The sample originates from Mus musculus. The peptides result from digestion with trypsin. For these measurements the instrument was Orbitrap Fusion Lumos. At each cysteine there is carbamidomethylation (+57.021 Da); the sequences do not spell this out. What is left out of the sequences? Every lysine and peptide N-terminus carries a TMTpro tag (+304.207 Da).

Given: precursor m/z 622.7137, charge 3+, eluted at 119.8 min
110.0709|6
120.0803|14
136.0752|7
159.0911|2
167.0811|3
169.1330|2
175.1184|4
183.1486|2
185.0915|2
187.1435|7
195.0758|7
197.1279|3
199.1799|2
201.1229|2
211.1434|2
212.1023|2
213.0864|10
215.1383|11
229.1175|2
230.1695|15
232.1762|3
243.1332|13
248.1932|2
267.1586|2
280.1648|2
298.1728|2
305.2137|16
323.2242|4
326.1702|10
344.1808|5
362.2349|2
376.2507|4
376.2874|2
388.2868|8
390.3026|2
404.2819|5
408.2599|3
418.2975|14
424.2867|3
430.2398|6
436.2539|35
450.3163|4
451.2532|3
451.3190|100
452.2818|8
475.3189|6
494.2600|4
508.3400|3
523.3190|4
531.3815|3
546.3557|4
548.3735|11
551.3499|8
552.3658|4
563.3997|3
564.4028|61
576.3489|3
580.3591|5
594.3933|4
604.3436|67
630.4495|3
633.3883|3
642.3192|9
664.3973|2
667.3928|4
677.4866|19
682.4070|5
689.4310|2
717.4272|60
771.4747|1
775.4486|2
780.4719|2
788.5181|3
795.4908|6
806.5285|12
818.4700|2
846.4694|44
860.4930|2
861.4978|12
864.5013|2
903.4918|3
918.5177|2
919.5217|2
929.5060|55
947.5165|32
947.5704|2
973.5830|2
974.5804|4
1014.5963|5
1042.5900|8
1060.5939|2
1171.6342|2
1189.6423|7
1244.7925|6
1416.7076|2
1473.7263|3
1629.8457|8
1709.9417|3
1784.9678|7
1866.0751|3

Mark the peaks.
451.3190 y1 +K; 564.4028 y2 +L; 677.4866 y3 +I; 806.5285 y4 +E; 436.2539 b1 +M; 604.3436 b3 +PA; 717.4272 b4 +L; 846.4694 b5 +E; 947.5165 b6 +T; 1060.5939 b7 +L; 1189.6423 b8 +E; 788.5181 y4-H2O; 929.5060 b6-H2O; 1042.5900 b7-H2O; 1171.6342 b8-H2O; 408.2599 a1; 576.3489 a3; 689.4310 a4; 818.4700 a5; 919.5217 a6; 187.1435 internal TL-CO; 197.1279 internal TL-H2O; 215.1383 internal TL; 243.1332 internal LE; 326.1702 internal LET-H2O; 344.1808 internal LET; 305.2137 cleaved tag

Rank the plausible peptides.
MPALETLEILK (99%)

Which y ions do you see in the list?
y1, y2, y3 and y4.

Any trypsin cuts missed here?
It has none.